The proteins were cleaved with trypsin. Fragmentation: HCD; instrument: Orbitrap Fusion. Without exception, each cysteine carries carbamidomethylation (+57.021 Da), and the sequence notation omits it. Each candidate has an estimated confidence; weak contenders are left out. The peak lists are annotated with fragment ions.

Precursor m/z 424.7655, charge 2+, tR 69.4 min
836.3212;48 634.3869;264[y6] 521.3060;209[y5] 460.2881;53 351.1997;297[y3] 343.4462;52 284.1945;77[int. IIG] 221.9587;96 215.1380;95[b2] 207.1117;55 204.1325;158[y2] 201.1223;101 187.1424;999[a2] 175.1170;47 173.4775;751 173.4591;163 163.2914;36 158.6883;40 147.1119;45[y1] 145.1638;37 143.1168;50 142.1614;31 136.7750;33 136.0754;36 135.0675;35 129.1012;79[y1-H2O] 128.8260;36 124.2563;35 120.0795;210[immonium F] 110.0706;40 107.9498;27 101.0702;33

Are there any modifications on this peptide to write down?
None to report.

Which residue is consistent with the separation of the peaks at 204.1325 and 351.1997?
They sit 147.0672 apart, and that matches phenylalanine (F) (residue mass 147.0684).

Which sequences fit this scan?
TIIGIFGK (99%)

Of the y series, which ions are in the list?
y1, y2, y3, y5 and y6.

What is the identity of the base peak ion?
That's a2 at m/z 187.1424, in other words the first 2 residues (TI), charge 1+, minus CO.